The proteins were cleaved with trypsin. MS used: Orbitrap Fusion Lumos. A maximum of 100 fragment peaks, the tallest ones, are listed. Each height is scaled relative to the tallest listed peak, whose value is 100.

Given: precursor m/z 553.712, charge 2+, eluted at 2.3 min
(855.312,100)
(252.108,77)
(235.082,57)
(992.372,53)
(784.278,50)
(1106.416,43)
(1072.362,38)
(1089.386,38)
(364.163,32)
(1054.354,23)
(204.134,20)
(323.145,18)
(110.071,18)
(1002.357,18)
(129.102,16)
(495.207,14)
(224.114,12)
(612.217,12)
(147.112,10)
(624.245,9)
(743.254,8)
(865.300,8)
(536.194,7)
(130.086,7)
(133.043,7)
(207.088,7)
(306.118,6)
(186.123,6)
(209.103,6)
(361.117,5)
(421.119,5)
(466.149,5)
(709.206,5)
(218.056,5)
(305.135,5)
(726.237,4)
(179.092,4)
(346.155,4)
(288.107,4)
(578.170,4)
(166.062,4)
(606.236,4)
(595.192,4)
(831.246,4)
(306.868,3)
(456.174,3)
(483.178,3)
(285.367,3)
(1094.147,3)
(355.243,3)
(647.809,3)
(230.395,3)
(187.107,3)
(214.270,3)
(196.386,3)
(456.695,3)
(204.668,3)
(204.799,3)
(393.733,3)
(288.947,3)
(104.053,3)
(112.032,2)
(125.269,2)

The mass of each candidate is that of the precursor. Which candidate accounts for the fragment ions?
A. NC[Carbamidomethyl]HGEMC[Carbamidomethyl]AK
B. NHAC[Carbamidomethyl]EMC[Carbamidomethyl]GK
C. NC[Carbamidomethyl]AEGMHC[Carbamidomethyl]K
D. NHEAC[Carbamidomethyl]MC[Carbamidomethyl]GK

B

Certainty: very high, 99%
Interpreted peaks: y1 +K = 147.112; y2 +G = 204.134; y3 +C[Carbamidomethyl] = 364.163; y4 +M = 495.207; y5 +E = 624.245; y6 +C[Carbamidomethyl] = 784.278; y7 +A = 855.312; y8 +H = 992.372; b2 +NH = 252.108; b3 +A = 323.145; b4 +C[Carbamidomethyl] = 483.178; b5 +E = 612.217; b6 +M = 743.254; y1-H2O = 129.102; y1-NH3 = 130.086; y2-H2O = 186.123; y2-NH3 = 187.107; y3-H2O = 346.155; y5-H2O = 606.236; b2-NH3 = 235.082; b3-H2O = 305.135; b3-NH3 = 306.118; b4-NH3 = 466.149; b5-NH3 = 595.192; b6-NH3 = 726.237; a2 = 224.114; precursor = 1106.416; int. HA = 209.103; int. AC[Carbamidomethyl]E = 361.117; int. C[Carbamidomethyl]EM = 421.119; immonium M = 104.053; immonium H = 110.071; immonium C(cam) = 133.043